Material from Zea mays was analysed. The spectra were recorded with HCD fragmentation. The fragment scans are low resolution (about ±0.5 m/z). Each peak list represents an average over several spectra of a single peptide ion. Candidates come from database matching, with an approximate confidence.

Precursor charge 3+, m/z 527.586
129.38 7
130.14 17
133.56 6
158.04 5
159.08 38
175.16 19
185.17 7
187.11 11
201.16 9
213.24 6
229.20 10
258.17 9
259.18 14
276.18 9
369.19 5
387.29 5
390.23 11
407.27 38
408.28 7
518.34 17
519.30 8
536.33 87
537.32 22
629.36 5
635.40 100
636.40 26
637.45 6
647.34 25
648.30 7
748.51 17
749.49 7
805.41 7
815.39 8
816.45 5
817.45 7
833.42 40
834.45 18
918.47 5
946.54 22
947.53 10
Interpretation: KEEMEWLVEMTR
Probability: 99%
Other candidates: none in contention
PTMs: none
Elemental formula: C68H109N17O22S2
Calculated mass: 1579.7375 Da
Matched intensity: 83%
Bond coverage: 10 of 11
Order not shown by the fragments: K1-E2
Explained peaks: 159.08: imm. W, 175.16: y1, 258.17: b2, 259.18: y2-17, 276.18: y2, 369.19: b3-18, 387.29: b3, 390.23: y3-17, 407.27: y3, 518.34: b4, 536.33: y4, 537.32: y4 13C, 629.36: b5-18, 635.40: y5, 636.40: y5 13C, 647.34: b5, 648.30: b5 13C, 748.51: y6, 749.49: y6 13C, 815.39: b6-18, 816.45: b6-18 13C, 833.42: b6, 834.45: b6 13C, 946.54: b7, 947.53: b7 13C